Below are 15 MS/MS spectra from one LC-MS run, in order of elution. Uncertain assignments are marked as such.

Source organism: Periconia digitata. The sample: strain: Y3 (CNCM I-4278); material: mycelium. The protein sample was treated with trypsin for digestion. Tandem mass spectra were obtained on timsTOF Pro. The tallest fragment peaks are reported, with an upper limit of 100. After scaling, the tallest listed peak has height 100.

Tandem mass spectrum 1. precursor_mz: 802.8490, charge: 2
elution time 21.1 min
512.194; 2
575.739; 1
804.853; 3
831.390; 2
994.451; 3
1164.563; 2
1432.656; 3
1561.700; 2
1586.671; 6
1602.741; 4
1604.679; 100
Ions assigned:
mz,ion
831.390,y7
994.451,y8
1164.563,y10
1432.656,y12
512.194,b4
Putative peptide: [+43.0058]-EHMAVYGEDNQLR
How sure: 35%
Observed mass: 1603.683 Da

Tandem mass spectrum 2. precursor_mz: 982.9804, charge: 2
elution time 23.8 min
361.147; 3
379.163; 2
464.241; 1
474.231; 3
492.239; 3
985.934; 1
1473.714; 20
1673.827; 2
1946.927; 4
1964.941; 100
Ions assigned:
mz,ion
1473.714,y14
1673.827,y16
379.163,b3
492.239,b4
361.147,b3-18
474.231,b4-18
Putative peptide: YQSIPQSTTSVVEDGTPR
How sure: 60%
Observed mass: 1963.946 Da

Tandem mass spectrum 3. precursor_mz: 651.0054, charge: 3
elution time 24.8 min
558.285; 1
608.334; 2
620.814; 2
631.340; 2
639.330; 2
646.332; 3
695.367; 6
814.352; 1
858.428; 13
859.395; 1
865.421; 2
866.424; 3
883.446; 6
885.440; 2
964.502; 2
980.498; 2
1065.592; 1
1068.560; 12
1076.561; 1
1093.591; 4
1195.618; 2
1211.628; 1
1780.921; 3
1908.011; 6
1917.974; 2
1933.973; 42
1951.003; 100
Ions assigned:
mz,ion
608.334,y6
695.367,y7
858.428,y8
1068.560,y10
558.285,b4
883.446,b7
980.498,b8
1093.591,b9
866.424,b7-17
1076.561,b9-17
1065.592,a9
1951.003,p
Putative peptide: [+43.0058]-KEEKPVEPIYSGALGYK
How sure: 35%
Observed mass: 1949.994 Da

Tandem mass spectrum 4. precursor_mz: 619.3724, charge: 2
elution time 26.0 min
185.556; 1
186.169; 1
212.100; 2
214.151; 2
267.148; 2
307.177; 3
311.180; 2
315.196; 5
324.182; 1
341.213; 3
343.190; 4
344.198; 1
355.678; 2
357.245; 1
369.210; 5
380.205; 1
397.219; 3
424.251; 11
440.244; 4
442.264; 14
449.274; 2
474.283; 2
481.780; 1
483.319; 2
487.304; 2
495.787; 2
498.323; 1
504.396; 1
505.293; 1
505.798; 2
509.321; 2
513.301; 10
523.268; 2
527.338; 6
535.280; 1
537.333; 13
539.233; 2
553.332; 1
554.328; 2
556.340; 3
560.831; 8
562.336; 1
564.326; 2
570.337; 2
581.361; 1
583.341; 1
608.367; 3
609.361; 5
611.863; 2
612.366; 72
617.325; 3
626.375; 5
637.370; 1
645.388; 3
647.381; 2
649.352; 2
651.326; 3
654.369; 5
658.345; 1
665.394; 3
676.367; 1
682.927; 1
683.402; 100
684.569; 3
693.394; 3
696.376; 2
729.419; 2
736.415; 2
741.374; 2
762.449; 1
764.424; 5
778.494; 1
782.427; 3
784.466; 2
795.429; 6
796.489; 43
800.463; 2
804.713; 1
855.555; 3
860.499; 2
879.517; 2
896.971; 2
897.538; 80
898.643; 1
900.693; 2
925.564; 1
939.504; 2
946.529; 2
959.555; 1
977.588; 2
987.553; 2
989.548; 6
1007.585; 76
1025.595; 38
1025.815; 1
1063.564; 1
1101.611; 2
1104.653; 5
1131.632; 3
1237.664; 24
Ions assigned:
mz,ion
612.366,y6
683.402,y7
796.489,y8
897.538,y9
449.274,y9^2
1025.595,y10
513.301,y10^2
341.213,b3
442.264,b4
626.375,b6
665.394,y7-18
778.494,y8-18
879.517,y9-18
1007.585,y10-18
560.831,y11-18^2
424.251,b4-18
537.333,b5-18
608.367,b6-18
609.361,b6-17
369.210,internal IAPS
Putative peptide: VIQTIAPSLAPK
How sure: 90%
Mods: none; Precursor mass error: -11.2 ppm; From protein: NAD(P)-binding protein (PDIGIT_LOCUS2719, A0A9W4XR56); Observed mass: 1236.730 Da; Residues the ladder does not order: V1-I2, P7-K12

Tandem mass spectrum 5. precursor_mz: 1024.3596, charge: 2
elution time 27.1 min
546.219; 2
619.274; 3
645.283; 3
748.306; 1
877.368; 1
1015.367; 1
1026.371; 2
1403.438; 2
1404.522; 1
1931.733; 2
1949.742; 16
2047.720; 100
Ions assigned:
mz,ion
619.274,y5
748.306,y6
1403.438,y11
546.219,b5
645.283,b6
1404.522,y12-98
1015.367,p-18^2
2047.720,p
Putative peptide: MADLDVS[+79.9663]DDEEEDEAER
How sure: 85%
Mods: phosphorylation on S7; Precursor mass error: -9.9 ppm; From protein: Eukaryotic translation initiation factor 3 subunit J (HCR1, A0A9W4XUU4); Observed mass: 2046.705 Da; Residues the ladder does not order: M1-D5, S7-E11, D13-R17

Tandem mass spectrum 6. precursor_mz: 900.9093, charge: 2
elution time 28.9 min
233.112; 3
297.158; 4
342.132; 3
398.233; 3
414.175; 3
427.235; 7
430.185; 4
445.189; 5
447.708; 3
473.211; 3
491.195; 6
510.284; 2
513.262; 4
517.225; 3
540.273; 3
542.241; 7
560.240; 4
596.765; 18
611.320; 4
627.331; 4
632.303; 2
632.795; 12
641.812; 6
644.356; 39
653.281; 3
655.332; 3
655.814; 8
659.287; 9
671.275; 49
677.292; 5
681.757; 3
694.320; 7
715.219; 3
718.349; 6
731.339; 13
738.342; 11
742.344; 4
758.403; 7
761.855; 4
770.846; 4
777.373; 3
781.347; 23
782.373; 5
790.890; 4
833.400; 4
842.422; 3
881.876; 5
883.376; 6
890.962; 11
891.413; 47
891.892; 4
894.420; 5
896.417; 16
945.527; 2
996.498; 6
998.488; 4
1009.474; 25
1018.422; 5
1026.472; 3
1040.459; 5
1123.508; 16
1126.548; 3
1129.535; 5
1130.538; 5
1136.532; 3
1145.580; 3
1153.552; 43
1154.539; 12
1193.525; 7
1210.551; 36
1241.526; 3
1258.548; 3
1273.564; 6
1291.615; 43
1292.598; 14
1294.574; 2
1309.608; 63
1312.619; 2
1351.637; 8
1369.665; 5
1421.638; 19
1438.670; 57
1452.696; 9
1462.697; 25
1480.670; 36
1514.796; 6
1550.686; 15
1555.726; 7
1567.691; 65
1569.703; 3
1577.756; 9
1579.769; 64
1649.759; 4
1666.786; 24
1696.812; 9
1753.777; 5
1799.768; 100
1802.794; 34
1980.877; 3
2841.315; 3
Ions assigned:
mz,ion
233.112,y2
491.195,y4
677.292,y6
1129.535,y10
1258.548,y11
414.175,b4
542.241,b5
671.275,b6
1009.474,b9
1123.508,b10
1210.551,b11
1309.608,b12
1438.670,b13
1567.691,b14
1666.786,b15
659.287,y6-18
1241.526,y11-17
653.281,b6-18
1193.525,b11-17
1291.615,b12-18
1292.598,b12-17
1421.638,b13-17
1550.686,b14-17
1649.759,b15-17
891.413,p-18^2
891.892,p-17^2
445.189,internal SVEE
540.273,internal PQLNS
1130.538,y10 M+1
Putative peptide: MPGQQEPQLNSVEEVD as its M+1 isotope
How sure: 95%
Mods: none; From protein: Hsp90 chaperone protein kinase-targeting subunit (PDIGIT_LOCUS14216, A0A9W4XRK5); Observed mass: 1799.804 Da (M+1 peak); Residues the ladder does not order: M1-Q4, P7-L9

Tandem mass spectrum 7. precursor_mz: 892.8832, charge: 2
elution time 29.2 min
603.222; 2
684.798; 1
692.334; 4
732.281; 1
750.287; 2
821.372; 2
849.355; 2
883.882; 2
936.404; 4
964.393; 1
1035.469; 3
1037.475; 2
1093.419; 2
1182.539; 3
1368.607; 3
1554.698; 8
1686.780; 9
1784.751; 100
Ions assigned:
mz,ion
692.334,y6
821.372,y7
936.404,y8
1035.469,y9
1182.539,y10
1368.607,y12
684.798,y12^2
603.222,b6
750.287,b7
849.355,b8
964.393,b9
1093.419,b10
732.281,b7-18
883.882,p-18^2
1784.751,p
Putative peptide: TEGEGEFVDEPLS[+79.9663]PAK
How sure: 85%
Mods: phosphorylation on S13; Precursor mass error: -2.0 ppm; From protein: Extragenic suppressor of kinetochore protein 1 (PDIGIT_LOCUS3482, A0A9W4XJ64); Observed mass: 1783.752 Da; Residues the ladder does not order: T1-E4, G5-E6, P11-K16

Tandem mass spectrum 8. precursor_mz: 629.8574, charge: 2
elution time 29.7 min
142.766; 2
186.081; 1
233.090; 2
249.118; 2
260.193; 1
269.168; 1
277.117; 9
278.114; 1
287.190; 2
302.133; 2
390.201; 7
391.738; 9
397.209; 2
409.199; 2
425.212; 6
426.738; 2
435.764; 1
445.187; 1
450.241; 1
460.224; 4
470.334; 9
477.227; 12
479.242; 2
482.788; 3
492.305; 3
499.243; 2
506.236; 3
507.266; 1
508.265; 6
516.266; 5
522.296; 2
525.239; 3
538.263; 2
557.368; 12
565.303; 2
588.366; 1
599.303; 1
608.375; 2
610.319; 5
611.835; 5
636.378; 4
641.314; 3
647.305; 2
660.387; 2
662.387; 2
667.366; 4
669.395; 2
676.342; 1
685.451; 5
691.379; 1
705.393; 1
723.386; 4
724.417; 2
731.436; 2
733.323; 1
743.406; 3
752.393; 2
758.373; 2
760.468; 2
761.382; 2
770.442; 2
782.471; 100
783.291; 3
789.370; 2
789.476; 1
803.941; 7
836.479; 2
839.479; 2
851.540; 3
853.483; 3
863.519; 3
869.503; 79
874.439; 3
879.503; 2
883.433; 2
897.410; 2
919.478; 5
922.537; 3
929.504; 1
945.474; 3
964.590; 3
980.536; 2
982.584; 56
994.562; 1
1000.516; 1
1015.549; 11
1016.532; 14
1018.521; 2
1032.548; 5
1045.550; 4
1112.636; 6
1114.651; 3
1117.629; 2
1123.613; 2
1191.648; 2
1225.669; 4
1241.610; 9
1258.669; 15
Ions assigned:
mz,ion
260.193,y2
470.334,y4
557.368,y5
782.471,y7
391.738,y7^2
869.503,y8
982.584,y9
277.117,b2
390.201,b3
477.227,b4
789.370,b7
426.738,y8-17^2
964.590,y9-18
482.788,y9-18^2
249.118,a2
761.382,a7
Putative peptide: FEISPQSPIIK
How sure: 95%
Mods: none; Precursor mass error: +2.7 ppm; From protein: Histidine kinase/HSP90-like ATPase domain-containing protein (PDIGIT_LOCUS8746, A0A9W4XS87); Observed mass: 1257.700 Da; Residues the ladder does not order: F1-E2, P5-Q6, P8-I9, I10-K11

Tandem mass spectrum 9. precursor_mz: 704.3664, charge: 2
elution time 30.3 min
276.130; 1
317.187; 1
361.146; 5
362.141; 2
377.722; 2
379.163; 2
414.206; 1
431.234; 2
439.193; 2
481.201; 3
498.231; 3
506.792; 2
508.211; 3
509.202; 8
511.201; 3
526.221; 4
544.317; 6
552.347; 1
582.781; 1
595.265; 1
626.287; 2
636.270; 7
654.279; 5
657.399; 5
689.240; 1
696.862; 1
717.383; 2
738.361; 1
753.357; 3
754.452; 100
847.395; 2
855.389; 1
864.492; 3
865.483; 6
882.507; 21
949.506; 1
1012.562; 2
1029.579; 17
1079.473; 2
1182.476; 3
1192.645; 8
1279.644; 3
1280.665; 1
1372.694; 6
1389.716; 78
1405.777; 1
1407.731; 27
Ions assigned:
mz,ion
317.187,y3
431.234,y4
544.317,y5
657.399,y6
754.452,y7
882.507,y8
1029.579,y9
1192.645,y10
379.163,b3
526.221,b4
654.279,b5
414.206,y4-17
865.483,y8-17
1012.562,y9-17
361.146,b3-18
508.211,b4-18
509.202,b4-17
636.270,b5-18
847.395,b7-17
498.231,a4
626.287,a5
1407.731,p
276.130,internal FQ
439.193,internal YFQ
Putative peptide: QSYFQPIINAAR
How sure: 99%
Mods: none; Precursor mass error: -8.8 ppm; From protein: Uncharacterized protein (PDIGIT_LOCUS13029, A0A9W4UPS0); Observed mass: 1406.718 Da; Residues the ladder does not order: Q1-S2, A10-R12

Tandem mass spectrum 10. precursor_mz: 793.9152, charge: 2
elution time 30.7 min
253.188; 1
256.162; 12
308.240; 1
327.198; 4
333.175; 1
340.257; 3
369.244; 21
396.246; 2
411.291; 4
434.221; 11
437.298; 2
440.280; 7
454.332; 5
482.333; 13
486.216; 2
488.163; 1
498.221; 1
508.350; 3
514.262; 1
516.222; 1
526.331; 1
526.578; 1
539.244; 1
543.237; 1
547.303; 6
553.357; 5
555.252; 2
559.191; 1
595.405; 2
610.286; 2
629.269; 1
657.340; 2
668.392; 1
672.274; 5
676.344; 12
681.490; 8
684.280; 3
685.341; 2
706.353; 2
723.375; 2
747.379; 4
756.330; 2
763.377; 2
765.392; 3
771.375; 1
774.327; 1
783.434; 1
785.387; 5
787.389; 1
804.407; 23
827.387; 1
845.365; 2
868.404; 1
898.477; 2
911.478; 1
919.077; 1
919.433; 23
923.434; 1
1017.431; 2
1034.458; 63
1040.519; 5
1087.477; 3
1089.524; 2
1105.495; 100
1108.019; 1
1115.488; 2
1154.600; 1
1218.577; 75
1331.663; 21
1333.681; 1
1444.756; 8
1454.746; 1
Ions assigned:
mz,ion
333.175,y3
434.221,y4
547.303,y5
676.344,y6
747.379,y7
804.407,y8
919.433,y9
1034.458,y10
1105.495,y11
1218.577,y12
1331.663,y13
1444.756,y14
256.162,b3
369.244,b4
482.333,b5
668.392,b7
911.478,b10
1040.519,b11
787.389,y8-17
1017.431,y10-17
1087.477,y11-18
785.387,p-17^2
340.257,internal LIL
411.291,internal ALIL
Putative peptide: AALILADDGAEITADK
How sure: 99%
Mods: none; Precursor mass error: -2.6 ppm; From protein: Large ribosomal subunit protein P1 (PDIGIT_LOCUS11684, A0A9W4XNM5); Observed mass: 1585.816 Da; Residues the ladder does not order: A14-K16

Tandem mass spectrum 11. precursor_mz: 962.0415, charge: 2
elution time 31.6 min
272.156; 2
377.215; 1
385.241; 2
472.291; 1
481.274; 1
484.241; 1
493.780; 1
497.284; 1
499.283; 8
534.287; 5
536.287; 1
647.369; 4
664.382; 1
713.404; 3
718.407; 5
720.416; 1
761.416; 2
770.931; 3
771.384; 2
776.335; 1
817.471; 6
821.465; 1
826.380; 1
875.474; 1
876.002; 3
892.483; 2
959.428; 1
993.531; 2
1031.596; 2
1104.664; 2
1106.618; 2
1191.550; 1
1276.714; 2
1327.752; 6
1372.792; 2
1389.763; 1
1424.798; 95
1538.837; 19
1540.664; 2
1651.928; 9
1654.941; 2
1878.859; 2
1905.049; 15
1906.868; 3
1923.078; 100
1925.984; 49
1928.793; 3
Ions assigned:
mz,ion
534.287,y5
647.369,y6
718.407,y7
817.471,y8
1031.596,y10
1327.752,y13
664.382,y13^2
1424.798,y14
1538.837,y15
1651.928,y16
876.002,y17^2
272.156,b3
385.241,b4
499.283,b5
892.483,b9
993.531,b10
1106.618,b11
1276.714,b13
761.416,y15-17^2
481.274,b5-18
875.474,b9-17
1372.792,b14-17
1923.078,p
Putative peptide: TAVINPPQATIVAIGTTQK
How sure: 99%
Mods: none; Precursor mass error: -7.9 ppm; From protein: Acetyltransferase component of pyruvate dehydrogenase complex (PDIGIT_LOCUS283, A0A9W4U2Q0); Observed mass: 1922.068 Da; Residues the ladder does not order: T1-A2, P7-A9, G15-K19

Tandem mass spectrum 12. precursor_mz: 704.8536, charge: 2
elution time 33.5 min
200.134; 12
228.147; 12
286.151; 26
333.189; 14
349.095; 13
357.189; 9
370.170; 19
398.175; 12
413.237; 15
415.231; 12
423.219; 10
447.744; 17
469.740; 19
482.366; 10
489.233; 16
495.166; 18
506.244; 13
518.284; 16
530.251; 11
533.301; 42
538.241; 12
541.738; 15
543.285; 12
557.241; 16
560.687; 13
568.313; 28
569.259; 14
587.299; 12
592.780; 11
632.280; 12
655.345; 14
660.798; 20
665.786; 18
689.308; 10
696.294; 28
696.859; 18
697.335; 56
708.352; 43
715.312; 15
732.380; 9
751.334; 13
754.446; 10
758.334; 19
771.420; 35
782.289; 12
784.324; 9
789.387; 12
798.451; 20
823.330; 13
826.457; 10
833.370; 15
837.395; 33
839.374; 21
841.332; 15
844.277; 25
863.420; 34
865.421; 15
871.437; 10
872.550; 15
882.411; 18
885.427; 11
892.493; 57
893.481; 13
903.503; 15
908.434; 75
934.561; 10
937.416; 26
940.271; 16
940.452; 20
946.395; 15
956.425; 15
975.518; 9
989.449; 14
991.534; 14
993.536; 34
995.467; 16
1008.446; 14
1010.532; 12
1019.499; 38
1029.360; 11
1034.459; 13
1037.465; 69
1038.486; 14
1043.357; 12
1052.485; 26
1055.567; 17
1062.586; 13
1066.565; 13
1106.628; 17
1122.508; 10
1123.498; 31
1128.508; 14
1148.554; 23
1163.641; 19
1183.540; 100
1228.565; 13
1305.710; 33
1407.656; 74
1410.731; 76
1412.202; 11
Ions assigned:
mz,ion
333.189,y2
533.301,y4
892.493,y7
993.536,y8
1106.628,y9
1163.641,y10
415.231,y3-17
975.518,y8-18
758.334,b7-18
Putative peptide: EDGITPYVTVWK as its M+1 isotope
How sure: 90%
Mods: none; From protein: Translationally-controlled tumor protein homolog (PDIGIT_LOCUS9633, A0A9W4XQ00); Observed mass: 1407.693 Da (M+1 peak); Residues the ladder does not order: E1-D2, P6-V8, T9-V10, W11-K12

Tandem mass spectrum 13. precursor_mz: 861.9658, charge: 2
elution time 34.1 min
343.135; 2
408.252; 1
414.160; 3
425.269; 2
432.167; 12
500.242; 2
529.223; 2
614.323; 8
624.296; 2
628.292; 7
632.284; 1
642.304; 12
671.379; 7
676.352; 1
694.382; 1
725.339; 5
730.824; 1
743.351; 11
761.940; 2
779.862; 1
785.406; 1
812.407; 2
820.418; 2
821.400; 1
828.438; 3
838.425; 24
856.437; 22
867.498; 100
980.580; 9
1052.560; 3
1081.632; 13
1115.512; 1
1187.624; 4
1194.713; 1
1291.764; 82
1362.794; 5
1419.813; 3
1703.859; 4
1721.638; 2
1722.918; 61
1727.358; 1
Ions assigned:
mz,ion
671.379,y7
867.498,y9
980.580,y10
1081.632,y11
1194.713,y12
1291.764,y13
1362.794,y14
1419.813,y15
432.167,b5
529.223,b6
642.304,b7
743.351,b8
856.437,b9
1052.560,b11
414.160,b5-18
624.296,b7-18
725.339,b8-18
838.425,b9-18
828.438,a9
1722.918,p
Putative peptide: SDTGAPITIPVGPATLGR
How sure: 90%
Mods: none; Precursor mass error: -8.2 ppm; From protein: ATP synthase subunit beta (PDIGIT_LOCUS4140, A0A9W4U8R2); Observed mass: 1721.917 Da; Residues the ladder does not order: S1-T3, P10-V11, G12-R18

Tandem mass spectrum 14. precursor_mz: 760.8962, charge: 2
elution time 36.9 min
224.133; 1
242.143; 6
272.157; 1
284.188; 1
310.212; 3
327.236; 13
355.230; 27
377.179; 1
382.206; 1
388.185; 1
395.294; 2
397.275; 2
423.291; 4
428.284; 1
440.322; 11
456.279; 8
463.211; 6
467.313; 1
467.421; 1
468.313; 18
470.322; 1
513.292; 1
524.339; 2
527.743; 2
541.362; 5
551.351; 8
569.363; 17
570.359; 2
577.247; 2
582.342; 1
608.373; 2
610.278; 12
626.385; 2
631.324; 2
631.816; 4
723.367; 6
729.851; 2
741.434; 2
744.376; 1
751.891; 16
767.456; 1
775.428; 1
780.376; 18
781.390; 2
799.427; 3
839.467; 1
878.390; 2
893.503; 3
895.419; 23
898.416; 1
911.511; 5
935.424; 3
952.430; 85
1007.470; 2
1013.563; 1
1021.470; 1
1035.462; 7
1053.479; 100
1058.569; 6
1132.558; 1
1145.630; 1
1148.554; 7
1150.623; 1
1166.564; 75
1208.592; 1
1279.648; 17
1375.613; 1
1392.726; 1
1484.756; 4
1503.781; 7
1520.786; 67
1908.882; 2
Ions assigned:
mz,ion
463.211,y4
610.278,y5
723.367,y6
780.376,y7
895.419,y8
952.430,y9
1053.479,y10
1166.564,y11
1279.648,y12
1392.726,y13
355.230,b4
468.313,b5
569.363,b6
626.385,b7
911.511,b10
1058.569,b11
1145.630,b12
878.390,y8-17
935.424,y9-17
1035.462,y10-18
1148.554,y11-18
631.324,y12-18^2
631.816,y12-17^2
551.351,b6-18
608.373,b7-18
781.390,b9-17
893.503,b10-18
327.236,a4
440.322,a5
751.891,p-18^2
1520.786,p
272.157,internal LTG
397.275,internal GLIL
Putative peptide: AGLILTGN[+0.9840]GLFSDNK
How sure: 99%
Mods: deamidation on N8; Precursor mass error: -6.8 ppm; From protein: Cytochrome b-c1 complex subunit 2, mitochondrial (PDIGIT_LOCUS4020, A0A9W4U9T1); Observed mass: 1519.778 Da; Residues the ladder does not order: A1-G2, D13-K15

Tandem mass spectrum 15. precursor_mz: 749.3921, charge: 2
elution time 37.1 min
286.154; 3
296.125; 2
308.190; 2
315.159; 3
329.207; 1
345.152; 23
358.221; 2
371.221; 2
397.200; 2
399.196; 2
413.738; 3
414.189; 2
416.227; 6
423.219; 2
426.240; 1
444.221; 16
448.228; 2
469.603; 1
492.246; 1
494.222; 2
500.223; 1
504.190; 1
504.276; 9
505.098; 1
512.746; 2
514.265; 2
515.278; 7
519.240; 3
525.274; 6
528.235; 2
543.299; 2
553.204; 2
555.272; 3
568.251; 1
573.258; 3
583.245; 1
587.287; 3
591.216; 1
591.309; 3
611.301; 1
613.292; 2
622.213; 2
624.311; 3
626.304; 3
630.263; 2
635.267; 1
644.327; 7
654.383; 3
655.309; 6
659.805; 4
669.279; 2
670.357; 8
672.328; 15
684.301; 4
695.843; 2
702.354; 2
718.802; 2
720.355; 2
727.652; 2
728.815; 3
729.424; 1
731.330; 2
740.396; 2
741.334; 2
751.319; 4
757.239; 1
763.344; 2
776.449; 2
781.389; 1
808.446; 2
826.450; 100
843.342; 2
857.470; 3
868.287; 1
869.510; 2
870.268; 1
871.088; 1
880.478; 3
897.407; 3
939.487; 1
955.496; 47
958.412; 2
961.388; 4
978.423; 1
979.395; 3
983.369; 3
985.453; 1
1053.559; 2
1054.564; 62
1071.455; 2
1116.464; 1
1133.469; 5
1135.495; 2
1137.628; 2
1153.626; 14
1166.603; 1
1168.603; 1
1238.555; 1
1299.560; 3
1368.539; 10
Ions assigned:
mz,ion
826.450,y7
413.738,y7^2
955.496,y8
1054.564,y9
1153.626,y10
670.357,y11^2
345.152,b3
444.221,b4
543.299,b5
672.328,b6
808.446,y7-18
525.274,b5-18
416.227,a4
740.396,p-18^2
286.154,internal WV
423.219,internal VEPP
514.265,internal WVVE
Putative peptide: SAWVVEPPLWGTR
How sure: 90%
Mods: none; Precursor mass error: -5.3 ppm; From protein: Ferric oxidoreductase domain-containing protein (PDIGIT_LOCUS15664, A0A9W4XZG1); Observed mass: 1496.770 Da; Residues the ladder does not order: S1-A2, P7-R13